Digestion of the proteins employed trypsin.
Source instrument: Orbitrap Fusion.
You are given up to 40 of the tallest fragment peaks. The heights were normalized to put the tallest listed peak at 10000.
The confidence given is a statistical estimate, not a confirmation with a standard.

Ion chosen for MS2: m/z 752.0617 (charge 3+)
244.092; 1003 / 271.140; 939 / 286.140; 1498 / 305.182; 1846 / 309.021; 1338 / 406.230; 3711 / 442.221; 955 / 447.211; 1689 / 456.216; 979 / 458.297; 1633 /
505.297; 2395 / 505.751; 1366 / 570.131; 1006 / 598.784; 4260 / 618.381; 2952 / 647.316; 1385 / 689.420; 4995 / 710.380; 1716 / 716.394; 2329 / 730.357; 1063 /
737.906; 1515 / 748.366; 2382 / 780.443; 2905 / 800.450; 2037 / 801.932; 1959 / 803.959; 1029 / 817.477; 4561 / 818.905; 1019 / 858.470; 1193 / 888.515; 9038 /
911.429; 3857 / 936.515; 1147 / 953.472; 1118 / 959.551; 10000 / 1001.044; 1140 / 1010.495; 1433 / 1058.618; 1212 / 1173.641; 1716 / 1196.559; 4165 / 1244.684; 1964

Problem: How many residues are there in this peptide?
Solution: A total of 21 residues.

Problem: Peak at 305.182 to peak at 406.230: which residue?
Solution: A residue mass of 101.048, that of threonine (T), matches the observed gap of 101.048.

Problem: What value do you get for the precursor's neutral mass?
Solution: From (m/z − 1.00728) × 3 we get 2253.163 Da.

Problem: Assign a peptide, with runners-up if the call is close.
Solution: {"NEKFQTYVADVAAQALVTSAK": "99%"}

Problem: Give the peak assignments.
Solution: b2 244.092 | internal AAQ 271.140 | internal VAD 286.140 | y3 305.182 | y4 406.230 | b7-H2O++ 447.211 | b7++ 456.216 | y5 505.297 | b8++ 505.751 | b10++ 598.784 | y6 618.381 | b5 647.316 | y7 689.420 | b6-H2O 730.357 | b6 748.366 | y8-NH3 800.450 | y8 817.477 | b15++ 818.905 | y9 888.515 | b7 911.429 | y10 959.551 | b8 1010.495 | y11 1058.618 | y12 1173.641 | b10 1196.559 | y13 1244.684

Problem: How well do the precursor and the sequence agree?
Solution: Theoretical m/z = 752.0620, thus error = -0.4 ppm.